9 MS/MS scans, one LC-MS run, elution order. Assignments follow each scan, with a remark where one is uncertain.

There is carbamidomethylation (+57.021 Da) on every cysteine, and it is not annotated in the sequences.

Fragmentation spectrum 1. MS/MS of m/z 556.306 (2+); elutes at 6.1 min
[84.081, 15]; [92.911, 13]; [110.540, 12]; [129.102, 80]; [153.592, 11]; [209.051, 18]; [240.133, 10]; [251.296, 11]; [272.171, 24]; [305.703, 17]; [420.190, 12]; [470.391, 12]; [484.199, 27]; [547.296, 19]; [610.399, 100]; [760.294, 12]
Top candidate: KQPPAGSPTTK
Est. probability: 60%
Marked peaks: 84.081 -> Imm-K-NH3, 129.102 -> y1-H2O, 240.133 -> b2-NH3, 547.296 -> parent-H2O^2

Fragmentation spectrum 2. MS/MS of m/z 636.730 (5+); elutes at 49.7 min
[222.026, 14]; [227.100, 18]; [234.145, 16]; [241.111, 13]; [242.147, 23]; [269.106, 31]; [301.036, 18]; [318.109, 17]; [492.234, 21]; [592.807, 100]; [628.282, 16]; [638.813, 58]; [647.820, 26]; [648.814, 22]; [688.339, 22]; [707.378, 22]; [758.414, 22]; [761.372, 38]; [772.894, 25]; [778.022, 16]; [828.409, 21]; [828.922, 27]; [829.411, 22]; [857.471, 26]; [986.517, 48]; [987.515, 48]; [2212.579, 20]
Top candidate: not identified

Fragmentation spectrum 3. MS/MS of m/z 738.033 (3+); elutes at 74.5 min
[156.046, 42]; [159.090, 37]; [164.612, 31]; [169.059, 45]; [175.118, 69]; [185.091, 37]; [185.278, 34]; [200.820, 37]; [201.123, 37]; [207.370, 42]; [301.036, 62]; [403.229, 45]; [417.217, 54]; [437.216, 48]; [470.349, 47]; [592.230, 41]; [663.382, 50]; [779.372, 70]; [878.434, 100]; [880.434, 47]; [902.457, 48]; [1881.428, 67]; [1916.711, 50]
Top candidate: no confident match

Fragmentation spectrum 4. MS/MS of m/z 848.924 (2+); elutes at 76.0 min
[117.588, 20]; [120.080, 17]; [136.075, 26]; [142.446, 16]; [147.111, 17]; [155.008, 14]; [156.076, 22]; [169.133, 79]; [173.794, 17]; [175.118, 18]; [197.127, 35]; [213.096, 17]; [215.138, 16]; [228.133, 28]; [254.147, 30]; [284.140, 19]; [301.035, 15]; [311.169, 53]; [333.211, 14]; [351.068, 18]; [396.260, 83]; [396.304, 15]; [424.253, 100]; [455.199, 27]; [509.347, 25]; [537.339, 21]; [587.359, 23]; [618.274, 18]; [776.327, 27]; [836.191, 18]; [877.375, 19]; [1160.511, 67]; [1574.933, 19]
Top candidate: no peptide assigned

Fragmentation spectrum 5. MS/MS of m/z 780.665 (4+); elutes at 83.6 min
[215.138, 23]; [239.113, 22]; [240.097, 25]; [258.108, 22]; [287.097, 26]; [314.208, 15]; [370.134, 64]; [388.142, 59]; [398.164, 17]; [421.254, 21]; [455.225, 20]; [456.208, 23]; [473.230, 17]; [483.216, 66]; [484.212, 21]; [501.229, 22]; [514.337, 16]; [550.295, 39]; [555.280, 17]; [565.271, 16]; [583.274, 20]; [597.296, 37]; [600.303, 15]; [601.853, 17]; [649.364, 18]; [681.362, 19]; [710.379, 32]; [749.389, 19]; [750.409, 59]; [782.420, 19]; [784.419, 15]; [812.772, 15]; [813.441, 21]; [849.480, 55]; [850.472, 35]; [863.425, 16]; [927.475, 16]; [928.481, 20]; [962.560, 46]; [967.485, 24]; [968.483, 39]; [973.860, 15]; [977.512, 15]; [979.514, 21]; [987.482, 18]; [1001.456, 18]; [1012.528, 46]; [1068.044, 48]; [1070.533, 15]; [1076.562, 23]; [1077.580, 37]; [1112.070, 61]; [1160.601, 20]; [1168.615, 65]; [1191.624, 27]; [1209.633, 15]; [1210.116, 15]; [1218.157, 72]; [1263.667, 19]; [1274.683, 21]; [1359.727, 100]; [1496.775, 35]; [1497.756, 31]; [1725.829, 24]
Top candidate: no reliable match

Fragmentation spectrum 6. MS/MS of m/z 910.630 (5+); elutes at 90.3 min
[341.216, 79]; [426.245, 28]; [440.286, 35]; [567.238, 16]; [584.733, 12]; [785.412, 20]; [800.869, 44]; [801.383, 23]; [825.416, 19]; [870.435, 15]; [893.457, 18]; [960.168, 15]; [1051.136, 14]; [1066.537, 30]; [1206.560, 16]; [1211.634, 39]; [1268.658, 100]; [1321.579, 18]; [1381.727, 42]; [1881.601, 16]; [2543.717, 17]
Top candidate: not identified

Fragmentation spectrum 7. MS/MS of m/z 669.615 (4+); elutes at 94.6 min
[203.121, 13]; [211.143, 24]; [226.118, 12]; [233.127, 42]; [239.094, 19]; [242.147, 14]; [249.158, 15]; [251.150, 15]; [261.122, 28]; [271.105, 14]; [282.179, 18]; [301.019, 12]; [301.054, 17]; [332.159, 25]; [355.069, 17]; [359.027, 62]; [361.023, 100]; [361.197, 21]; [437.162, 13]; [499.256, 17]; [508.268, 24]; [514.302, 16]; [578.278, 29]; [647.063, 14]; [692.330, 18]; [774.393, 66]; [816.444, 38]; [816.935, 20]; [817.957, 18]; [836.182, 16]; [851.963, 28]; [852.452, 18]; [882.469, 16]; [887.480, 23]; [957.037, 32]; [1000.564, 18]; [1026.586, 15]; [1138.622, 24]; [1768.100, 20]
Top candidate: none found

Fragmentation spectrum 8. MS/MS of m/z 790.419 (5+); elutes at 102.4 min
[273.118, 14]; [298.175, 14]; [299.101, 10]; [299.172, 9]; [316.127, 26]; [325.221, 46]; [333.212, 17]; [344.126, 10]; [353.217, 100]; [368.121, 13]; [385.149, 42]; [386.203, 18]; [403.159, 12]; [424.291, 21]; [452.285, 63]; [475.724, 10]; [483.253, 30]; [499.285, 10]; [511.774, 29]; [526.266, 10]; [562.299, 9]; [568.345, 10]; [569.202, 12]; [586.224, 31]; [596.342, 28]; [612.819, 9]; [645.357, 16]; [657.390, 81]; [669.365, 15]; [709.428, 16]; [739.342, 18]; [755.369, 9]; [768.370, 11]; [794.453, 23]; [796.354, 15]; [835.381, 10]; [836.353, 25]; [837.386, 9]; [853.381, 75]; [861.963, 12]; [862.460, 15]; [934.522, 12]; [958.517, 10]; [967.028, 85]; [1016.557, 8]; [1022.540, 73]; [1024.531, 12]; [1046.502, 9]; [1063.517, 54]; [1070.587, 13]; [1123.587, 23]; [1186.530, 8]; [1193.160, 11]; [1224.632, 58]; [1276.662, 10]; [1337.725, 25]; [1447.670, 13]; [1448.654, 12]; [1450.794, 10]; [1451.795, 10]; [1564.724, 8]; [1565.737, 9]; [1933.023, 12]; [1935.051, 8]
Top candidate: GPIPMDGANPIWESVPGVVVPLSGQLITTPMHPNISVK
Est. probability: 90%
Marked peaks: 273.118 -> SGQ internal, 298.175 -> PLS internal, 299.172 -> GQL internal, 316.127 -> WE internal, 333.212 -> y3, 344.126 -> PMD internal, 353.217 -> VPGV internal, 385.149 -> WES-H2O internal, 386.203 -> LSGQ internal, 403.159 -> WES internal, 452.285 -> PGVVV internal, 483.253 -> PLSGQ internal, 511.774 -> y9^2, 526.266 -> PIWE internal, 562.299 -> y10^2, 586.224 -> PMDGAN internal, 596.342 -> PLSGQL internal, 612.819 -> y11^2, 657.390 -> y6, 669.365 -> y12^2, 739.342 -> b8, 794.453 -> y7, 835.381 -> b9-H2O, 836.353 -> b9-NH3, 853.381 -> b9, 861.963 -> y16^2, 862.460 -> y16^2 M+1, 958.517 -> y18-NH3^2, 967.028 -> y18^2, 1016.557 -> y19^2, 1022.540 -> y9, 1046.502 -> b11-NH3, 1063.517 -> b11, 1070.587 -> y30^3, 1123.587 -> y10, 1224.632 -> y11, 1337.725 -> y12, 1447.670 -> b14-H2O, 1448.654 -> b14-NH3, 1450.794 -> y13, 1451.795 -> y13 M+1, 1564.724 -> b15, 1565.737 -> b15 M+1, 1933.023 -> y18

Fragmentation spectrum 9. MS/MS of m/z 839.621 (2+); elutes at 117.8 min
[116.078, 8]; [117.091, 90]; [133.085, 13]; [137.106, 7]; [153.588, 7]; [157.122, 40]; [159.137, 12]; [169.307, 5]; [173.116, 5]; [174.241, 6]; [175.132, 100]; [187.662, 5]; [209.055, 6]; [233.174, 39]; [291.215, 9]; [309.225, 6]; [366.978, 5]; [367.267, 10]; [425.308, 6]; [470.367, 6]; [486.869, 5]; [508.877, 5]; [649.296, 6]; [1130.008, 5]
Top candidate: no peptide assigned

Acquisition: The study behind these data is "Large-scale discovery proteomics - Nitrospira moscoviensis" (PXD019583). Origin (species): Nitrospira moscoviensis. The protease here was trypsin. The mass spectrometer used for acquisition was Q Exactive.